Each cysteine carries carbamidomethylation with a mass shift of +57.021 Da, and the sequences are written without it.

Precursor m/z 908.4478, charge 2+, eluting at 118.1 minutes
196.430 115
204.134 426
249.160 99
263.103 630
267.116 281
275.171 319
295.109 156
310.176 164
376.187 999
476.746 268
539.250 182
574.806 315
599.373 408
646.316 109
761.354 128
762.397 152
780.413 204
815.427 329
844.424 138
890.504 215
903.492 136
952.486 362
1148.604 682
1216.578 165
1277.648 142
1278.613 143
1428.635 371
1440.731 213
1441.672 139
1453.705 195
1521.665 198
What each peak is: y2 +GK (204.134), y3 +A (275.171), y9 (815.427), y10 +H (952.486), y10++ (476.746), y12 +PV (1148.604), y12++ (574.806), y13 +E (1277.648), b2 +[Formyl]-YA (263.103), b3 +L (376.187), b4 +Y (539.250), b13 (1428.635)
Call: [Formyl]-YALYEPVHGSAPDIAGK (high)
Chemical formula: C83H122N20O26
Monoisotopic mass: 1814.8839 Da
Mass error: -1.6 ppm
Matched intensity: 60%
Backbone bonds with an ion: 9 of 16
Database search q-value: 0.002
From protein: 3-isopropylmalate dehydrogenase (leuB, O66607)
Position in protein: 273-289

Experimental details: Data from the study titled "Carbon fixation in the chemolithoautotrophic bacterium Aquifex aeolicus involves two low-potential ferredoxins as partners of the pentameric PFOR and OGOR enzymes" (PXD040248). This one is from Aquifex aeolicus. Sample conditions: strain: VF5; material: cells; medium: SME mineral medium with thiosulfate under H2/CO2; time: late exponential phase; extract: total protein extract (5% SDS), S-Trap digestion. The proteins had been digested by trypsin. Setup: Q Exactive, HCD.